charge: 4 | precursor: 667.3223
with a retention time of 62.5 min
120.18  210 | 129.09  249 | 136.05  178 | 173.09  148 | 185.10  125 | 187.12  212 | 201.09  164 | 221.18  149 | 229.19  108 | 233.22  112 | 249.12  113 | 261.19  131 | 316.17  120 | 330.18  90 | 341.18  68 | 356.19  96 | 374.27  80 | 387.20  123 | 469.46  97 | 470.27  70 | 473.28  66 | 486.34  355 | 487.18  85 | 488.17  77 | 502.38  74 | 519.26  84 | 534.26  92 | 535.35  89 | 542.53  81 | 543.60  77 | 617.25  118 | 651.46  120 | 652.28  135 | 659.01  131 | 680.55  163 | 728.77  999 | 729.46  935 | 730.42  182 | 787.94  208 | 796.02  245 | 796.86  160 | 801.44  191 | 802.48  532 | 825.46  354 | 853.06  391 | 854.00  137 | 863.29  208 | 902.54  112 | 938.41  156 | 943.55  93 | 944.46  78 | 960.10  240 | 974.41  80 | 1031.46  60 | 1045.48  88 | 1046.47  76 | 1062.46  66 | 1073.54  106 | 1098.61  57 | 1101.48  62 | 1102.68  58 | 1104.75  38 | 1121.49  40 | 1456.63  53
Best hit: AGEEFTIDVTFPEEYHAENLK[+42.0106]GK, 0.90
Chemical formula: C120H176N28O41 | Calculated monoisotopic mass: 2665.2548 Da | Precursor mass error: +2.0 ppm | Intensity explained: 49% | Cleavages seen: 13 of 22 | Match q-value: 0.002 | Neutral mass: 2665.260 Da | Residues whose order the peaks leave open: A1-G2, T6-D8, E18-L20, K21-K23
Fragment annotation:
120.18  210 [imm(F)] | 129.09  249 [b2] | 136.05  178 [imm(Y)] | 173.09  148 [?] | 185.10  125 [?] | 187.12  212 [y2-NH3] | 201.09  164 [?] | 221.18  149 [?] | 229.19  108 [?] | 233.22  112 [?] | 249.12  113 [?] | 261.19  131 [?] | 316.17  120 [?] | 330.18  90 [?] | 341.18  68 [?] | 356.19  96 [y3-H2O] | 374.27  80 [y3] | 387.20  123 [b4] | 469.46  97 [?] | 470.27  70 [?] | 473.28  66 [?] | 486.34  355 [y12^3] | 487.18  85 [?] | 488.17  77 [?] | 502.38  74 [?] | 519.26  84 [?] | 534.26  92 [b5] | 535.35  89 [?] | 542.53  81 [?] | 543.60  77 [?] | 617.25  118 [b6-H2O] | 651.46  120 [?] | 652.28  135 [?] | 659.01  131 [?] | 680.55  163 [y11^2] | 728.77  999 [y12^2] | 729.46  935 [?] | 730.42  182 [y6] | 787.94  208 [?] | 796.02  245 [?] | 796.86  160 [?] | 801.44  191 [y7] | 802.48  532 [y13^2] | 825.46  354 [?] | 853.06  391 [y14^2] | 854.00  137 [?] | 863.29  208 [b8] | 902.54  112 [y15^2] | 938.41  156 [y8] | 943.55  93 [?] | 944.46  78 [?] | 960.10  240 [y16^2 or b17-H2O^2] | 974.41  80 [?] | 1031.46  60 [?] | 1045.48  88 [b10-H2O] | 1046.47  76 [?] | 1062.46  66 [?] | 1073.54  106 [?] | 1098.61  57 [?] | 1101.48  62 [y9] | 1102.68  58 [?] | 1104.75  38 [?] | 1121.49  40 [?] | 1456.63  53 [y12]

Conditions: Digestion was done with trypsin. Instrument: Orbitrap Fusion (fragmentation by HCD). Low-resolution MS/MS; allow 0.5 m/z on fragment masses.